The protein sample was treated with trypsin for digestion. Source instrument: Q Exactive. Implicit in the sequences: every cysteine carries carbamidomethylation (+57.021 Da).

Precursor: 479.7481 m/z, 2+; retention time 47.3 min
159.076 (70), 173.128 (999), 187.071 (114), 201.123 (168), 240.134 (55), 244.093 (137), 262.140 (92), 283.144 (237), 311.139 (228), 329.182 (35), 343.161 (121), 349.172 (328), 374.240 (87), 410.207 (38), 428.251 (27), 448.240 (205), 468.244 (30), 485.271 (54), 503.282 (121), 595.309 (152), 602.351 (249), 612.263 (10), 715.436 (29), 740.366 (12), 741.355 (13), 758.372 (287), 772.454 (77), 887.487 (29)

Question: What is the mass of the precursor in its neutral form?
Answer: The calculation (m/z − 1.00728) × 2 returns 957.482 Da.

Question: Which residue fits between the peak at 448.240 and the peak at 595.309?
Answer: Subtraction gives 147.069, which matches the residue mass of phenylalanine (F) (147.068).

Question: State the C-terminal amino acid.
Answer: K, that is, lysine.

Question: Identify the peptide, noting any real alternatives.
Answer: TVYFVSDK (very strong, 99%)

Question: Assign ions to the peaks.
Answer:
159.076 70 n/a
173.128 999 a2+
187.071 114 n/a
201.123 168 b2+
240.134 55 n/a
244.093 137 n/a
262.140 92 y2+
283.144 237 int(YF-CO)
311.139 228 int(YF)
329.182 35 n/a
343.161 121 n/a
349.172 328 y3+
374.240 87 n/a
410.207 38 int(VYF)
428.251 27 n/a
448.240 205 y4+
468.244 30 n/a
485.271 54 n/a
503.282 121 n/a
595.309 152 y5+
602.351 249 n/a
612.263 10 n/a
715.436 29 n/a
740.366 12 y6-H2O+
741.355 13 n/a
758.372 287 y6+
772.454 77 n/a
887.487 29 n/a
Another precursor seems to contribute: ADGLVENLK (2+, m/z 479.76): 187.071 [b2+], 244.093 [b3+], 374.240 [y3+], 503.282 [y4+], 602.351 [y5+], 715.436 [y6+], 772.454 [y7+], 887.487 [y8+]